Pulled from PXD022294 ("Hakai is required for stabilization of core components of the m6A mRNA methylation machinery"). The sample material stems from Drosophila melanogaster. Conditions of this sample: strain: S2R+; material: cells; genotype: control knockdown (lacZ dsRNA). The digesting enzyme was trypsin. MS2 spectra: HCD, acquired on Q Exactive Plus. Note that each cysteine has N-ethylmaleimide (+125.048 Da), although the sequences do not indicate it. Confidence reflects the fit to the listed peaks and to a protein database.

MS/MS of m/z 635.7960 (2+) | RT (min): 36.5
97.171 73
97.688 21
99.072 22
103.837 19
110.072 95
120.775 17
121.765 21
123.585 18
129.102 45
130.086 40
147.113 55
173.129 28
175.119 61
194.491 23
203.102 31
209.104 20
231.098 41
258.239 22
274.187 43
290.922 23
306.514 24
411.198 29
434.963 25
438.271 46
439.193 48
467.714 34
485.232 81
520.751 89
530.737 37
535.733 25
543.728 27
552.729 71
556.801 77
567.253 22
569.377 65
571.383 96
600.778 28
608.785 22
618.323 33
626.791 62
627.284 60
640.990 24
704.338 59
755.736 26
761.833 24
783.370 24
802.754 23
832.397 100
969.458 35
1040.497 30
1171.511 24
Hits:
- TEAHQTVTCR	99%
Modified residues: only the fixed ones
Matched intensity: 40%
Peak assignments: 175.119 = y1 | 704.338 = y5 | 832.397 = y6 | 969.458 = y7 | 485.232 = y7++ | 1040.497 = y8 | 520.751 = y8++ | 231.098 = b2 | 439.193 = b4 | 567.253 = b5 | 203.102 = a2 | 411.198 = a4 | 626.791 = precursor-H2O++ | 627.284 = precursor-NH3++ | 110.072 = imm(H)